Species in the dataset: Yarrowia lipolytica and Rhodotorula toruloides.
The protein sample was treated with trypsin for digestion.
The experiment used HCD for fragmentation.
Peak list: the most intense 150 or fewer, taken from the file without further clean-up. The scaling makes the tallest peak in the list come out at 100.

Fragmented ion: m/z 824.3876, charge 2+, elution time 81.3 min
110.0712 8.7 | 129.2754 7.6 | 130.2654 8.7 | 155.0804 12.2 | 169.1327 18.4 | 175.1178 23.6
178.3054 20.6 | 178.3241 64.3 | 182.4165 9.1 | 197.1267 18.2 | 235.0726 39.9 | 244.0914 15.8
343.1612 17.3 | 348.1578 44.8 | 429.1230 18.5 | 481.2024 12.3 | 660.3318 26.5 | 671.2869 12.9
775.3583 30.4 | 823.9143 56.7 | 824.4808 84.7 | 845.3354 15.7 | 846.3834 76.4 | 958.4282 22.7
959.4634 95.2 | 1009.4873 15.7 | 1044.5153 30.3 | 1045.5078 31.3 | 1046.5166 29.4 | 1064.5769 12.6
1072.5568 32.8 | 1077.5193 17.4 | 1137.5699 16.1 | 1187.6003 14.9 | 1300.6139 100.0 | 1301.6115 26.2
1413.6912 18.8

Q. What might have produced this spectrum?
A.
1. M[+15.9949]SIC[+125.0477]ILADAADIDR - 99%

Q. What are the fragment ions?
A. 175.1178: y1+ +R, 660.3318: y6+, 775.3583: y7+ +D, 846.3834: y8+ +A, 959.4634: y9+ +L, 1072.5568: y10+ +I, 1300.6139: y11+ +C[+125.0477], 1413.6912: y12+ +I, 235.0726: b2+ +M[+15.9949]S, 348.1578: b3+ +I, 671.2869: b5-H2O+, 1301.6115: y11+ isotope

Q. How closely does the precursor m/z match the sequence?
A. Calc. m/z 824.3895, error -2.3 ppm.

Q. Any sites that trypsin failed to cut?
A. The peptide contains none.

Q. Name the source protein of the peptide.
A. Ribosomal protein (AAT19DRAFT_16003, A0A061AI54, Rhodotorula toruloides), residues 65 to 78 (shared; other genes: 2).

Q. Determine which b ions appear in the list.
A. b2 and b3.